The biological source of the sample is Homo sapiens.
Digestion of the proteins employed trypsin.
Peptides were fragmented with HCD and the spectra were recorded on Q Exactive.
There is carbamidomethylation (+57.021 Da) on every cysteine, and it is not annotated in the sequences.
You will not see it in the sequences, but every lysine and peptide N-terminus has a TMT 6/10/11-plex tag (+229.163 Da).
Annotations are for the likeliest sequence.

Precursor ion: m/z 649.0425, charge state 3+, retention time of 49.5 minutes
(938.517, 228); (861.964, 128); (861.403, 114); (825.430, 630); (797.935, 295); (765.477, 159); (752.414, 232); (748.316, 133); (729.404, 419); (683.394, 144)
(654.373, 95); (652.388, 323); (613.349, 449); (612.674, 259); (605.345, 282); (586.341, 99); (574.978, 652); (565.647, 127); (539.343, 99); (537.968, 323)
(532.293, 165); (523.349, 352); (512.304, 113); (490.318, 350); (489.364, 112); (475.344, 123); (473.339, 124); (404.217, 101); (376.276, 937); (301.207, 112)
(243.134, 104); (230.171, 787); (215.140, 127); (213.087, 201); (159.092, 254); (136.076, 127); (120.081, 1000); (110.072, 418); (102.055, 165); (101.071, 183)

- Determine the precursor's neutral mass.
  Mass (neutral) 1944.106 Da, computed as (m/z − 1.00728) × 3.

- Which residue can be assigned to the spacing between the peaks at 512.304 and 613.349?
  gap=101.045; residue=threonine (T); residue mass=101.048

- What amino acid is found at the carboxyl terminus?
  K, that is, lysine.

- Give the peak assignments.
  376.276: y1 | 523.349: y2 | 652.388: y3 | 765.477: y4 | 301.207: b1 | 512.304: b3 | 613.349: b4 | 825.430: b6 | 938.517: b7 | 102.055: Imm-E | 120.081: Imm-F | 230.171: cleaved tag

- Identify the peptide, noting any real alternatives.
  1. APNTPDILEIEFK (confidence 0.99)